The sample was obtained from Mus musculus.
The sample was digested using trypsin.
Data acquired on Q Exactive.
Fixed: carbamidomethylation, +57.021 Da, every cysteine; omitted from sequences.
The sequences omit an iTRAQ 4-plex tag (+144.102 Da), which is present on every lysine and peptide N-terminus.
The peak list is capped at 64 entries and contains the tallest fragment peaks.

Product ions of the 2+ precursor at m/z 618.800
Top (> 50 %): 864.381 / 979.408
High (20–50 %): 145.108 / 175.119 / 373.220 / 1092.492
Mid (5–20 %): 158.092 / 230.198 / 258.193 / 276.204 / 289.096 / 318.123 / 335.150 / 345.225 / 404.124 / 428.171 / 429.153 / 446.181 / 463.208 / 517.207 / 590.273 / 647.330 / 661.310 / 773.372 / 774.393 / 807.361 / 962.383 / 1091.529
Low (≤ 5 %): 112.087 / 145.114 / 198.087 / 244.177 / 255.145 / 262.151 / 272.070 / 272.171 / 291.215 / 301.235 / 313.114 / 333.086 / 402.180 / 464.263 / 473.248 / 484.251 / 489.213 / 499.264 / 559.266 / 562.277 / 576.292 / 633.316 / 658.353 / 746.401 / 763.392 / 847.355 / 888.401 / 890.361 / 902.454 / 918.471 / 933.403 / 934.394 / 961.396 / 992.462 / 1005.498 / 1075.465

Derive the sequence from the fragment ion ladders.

The precursor ion at m/z 618.800 carries charge 2+, so its neutral mass is 1235.585 Da.

y ladder from the C-terminus, baseline water + proton = 19.018:
y1 175.119: +156.101 = R
y2 335.150: +160.031 = C(+57.02)
y3 463.208: +128.058 = Q
y4 576.292: +113.084 = L/I
y5 647.330: +71.038 = A
y6 807.361: +160.031 = C(+57.02)
y7 864.381: +57.020 = G
y8 979.408: +115.027 = tentatively D
MH+ minus the last y ion: 257.18 = L/I with the terminal +144.10

The b series is read from the N-terminus and starts from a proton (1.007):
b1 258.193: +257.186 = L/I with the terminal +144.10
b2 373.220: +115.027 = tentatively D
b4 590.273: +217.053 = a gap that could be C(+57.02) + G
b5 661.310: +71.037 = A
b6 774.393: +113.083 = L/I
b7 902.454: +128.061 = Q
From the last b ion to the whole peptide (MH+, less water): 316.13 = a gap that could be C(+57.02) + R

What the steps support is L[gap 115.027]GCALQCR; they leave the rest open. L stands for leucine or isoleucine, which have the same mass.

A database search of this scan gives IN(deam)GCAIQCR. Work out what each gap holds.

115.027 = N(deam) (calculated 115.027)
The peptide's calculated mass is 1235.587 Da.

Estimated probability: 0.99
Fragment ions: y7+ at 864.381, y8+ at 979.408, cleaved tag at 145.108, b2+ at 373.220, y1+ at 175.119, b5+ at 661.310, y8-NH3+ at 962.383, internal QC at 289.096, y2-NH3+ at 318.123, y3-NH3+ at 446.181, internal N(deam)GCA at 404.124, b1+ at 258.193, y1-NH3+ at 158.092, a1+ at 230.198, b6+ at 774.393, b4+ at 590.273, y5+ at 647.330, y3+ at 463.208, y6+ at 807.361, a2+ at 345.225, y2+ at 335.150, y7-NH3+ at 847.355, y4+ at 576.292, a5+ at 633.316, internal IQC at 402.180, internal N(deam)GC at 333.086, a6+ at 746.401, y4-NH3+ at 559.266, imm R-NH3 at 112.087, a4+ at 562.277, b7+ at 902.454